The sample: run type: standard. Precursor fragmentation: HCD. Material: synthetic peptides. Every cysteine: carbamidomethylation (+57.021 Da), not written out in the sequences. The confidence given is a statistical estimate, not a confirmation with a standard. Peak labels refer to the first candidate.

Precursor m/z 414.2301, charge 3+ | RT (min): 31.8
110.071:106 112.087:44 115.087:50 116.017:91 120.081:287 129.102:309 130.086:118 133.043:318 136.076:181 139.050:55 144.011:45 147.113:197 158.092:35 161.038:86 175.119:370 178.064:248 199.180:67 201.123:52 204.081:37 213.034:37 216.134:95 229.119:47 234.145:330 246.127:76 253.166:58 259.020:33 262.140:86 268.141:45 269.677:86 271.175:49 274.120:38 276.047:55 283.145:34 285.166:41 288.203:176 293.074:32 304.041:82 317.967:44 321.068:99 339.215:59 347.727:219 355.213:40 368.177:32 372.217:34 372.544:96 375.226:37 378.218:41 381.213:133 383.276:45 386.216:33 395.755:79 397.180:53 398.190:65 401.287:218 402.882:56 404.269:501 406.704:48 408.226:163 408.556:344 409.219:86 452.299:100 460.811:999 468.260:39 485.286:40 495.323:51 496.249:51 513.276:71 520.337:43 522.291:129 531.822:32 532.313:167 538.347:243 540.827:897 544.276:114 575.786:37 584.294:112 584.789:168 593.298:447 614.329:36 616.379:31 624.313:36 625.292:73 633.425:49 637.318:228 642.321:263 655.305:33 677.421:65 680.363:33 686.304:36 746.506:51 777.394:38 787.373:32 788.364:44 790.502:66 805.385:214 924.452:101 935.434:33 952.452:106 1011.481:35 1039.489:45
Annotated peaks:
- y1 +R, 175.119
- y2 +L, 288.203
- y3 +L, 401.287
- y4 +H, 538.347
- y4²⁺, 269.677
- y5²⁺ +R, 347.727
- y6²⁺ +L, 404.269
- y7²⁺ +L, 460.811
- y8²⁺ +C, 540.827
- b2 +CC, 321.068
- y1-NH3, 158.092
- y2-NH3, 271.175
- y3-H2O, 383.276
- y4-H2O, 520.337
- y5-NH3, 677.421
- y5-NH3²⁺, 339.215
- y6-NH3, 790.502
- y6-NH3²⁺, 395.755
- y7-NH3²⁺, 452.299
- y8-NH3²⁺, 532.313
- b5-NH3, 686.304
- a1, 133.043
- a2, 293.074
- prec-H2O³⁺, 408.226
- prec-NH3³⁺, 408.556
- CL-CO internal, 246.127
- CL internal, 274.120
- imm H, 110.071
- imm R-NH3, 112.087
Proposed sequence: CCLLRHLLR (confident, 99%)
Modified residues: only the fixed ones | Elemental formula: C52H93N19O12S2 | Cleavages seen: 8 of 8 | Order taken from the database: none